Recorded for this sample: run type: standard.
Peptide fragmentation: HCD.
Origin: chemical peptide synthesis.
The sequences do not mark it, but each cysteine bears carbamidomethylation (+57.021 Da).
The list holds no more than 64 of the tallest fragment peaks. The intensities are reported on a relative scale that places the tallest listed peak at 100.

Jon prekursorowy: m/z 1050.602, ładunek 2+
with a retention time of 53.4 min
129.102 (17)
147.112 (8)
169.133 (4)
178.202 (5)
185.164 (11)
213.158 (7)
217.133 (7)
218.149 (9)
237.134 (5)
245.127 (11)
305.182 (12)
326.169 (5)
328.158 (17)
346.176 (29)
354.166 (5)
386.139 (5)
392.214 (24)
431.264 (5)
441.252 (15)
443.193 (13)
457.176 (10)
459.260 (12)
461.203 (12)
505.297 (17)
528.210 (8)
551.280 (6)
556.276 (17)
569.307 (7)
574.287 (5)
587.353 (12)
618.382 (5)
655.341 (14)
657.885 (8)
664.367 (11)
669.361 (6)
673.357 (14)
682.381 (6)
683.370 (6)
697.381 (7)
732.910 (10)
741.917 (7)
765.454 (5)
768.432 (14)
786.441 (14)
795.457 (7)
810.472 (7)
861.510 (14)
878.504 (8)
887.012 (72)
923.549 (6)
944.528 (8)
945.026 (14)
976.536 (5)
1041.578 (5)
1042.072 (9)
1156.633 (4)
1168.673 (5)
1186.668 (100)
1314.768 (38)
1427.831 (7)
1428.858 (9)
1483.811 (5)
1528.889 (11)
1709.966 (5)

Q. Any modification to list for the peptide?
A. No, none.

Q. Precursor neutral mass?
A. Computed: 2099.189 Da. Method: (m/z − 1.00728) × 2.

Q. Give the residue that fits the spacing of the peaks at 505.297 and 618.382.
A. A gap of 113.085 fits leucine or isoleucine (L/I), residue mass 113.084.

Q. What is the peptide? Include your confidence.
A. VIDPFTIKPLDAATIISSAK (prob. 99%)

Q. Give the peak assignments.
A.
* 129.102 = y1-18
* 147.112 = y1
* 185.164 = a2
* 213.158 = b2
* 217.133 = PF-28 internal
* 218.149 = y2
* 245.127 = PF internal
* 305.182 = y3
* 326.169 = IDP internal
* 346.176 = PFT internal
* 392.214 = y4
* 459.260 = PFTI internal
* 461.203 = DPFT internal
* 505.297 = y5
* 587.353 = PFTIK internal
* 618.382 = y6
* 655.341 = b6-18
* 657.885 = y13^2
* 673.357 = b6
* 682.381 = b13-18^2
* 732.910 = b14-18^2
* 741.917 = b14^2
* 768.432 = b7-18
* 786.441 = b7
* 861.510 = y9
* 878.504 = y17-17^2
* 887.012 = y17^2
* 944.528 = y18^2
* 945.026 = y18^2 M+1
* 976.536 = y10
* 1042.072 = precursor-17^2
* 1168.673 = y12-18
* 1186.668 = y12
* 1314.768 = y13
* 1427.831 = y14
* 1528.889 = y15

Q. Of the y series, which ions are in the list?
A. y1, y2, y3, y4, y5, y6, y9, y10, y12, y13, y14, y15, y17 and y18.

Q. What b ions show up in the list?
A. b2, b6, b7 and b14.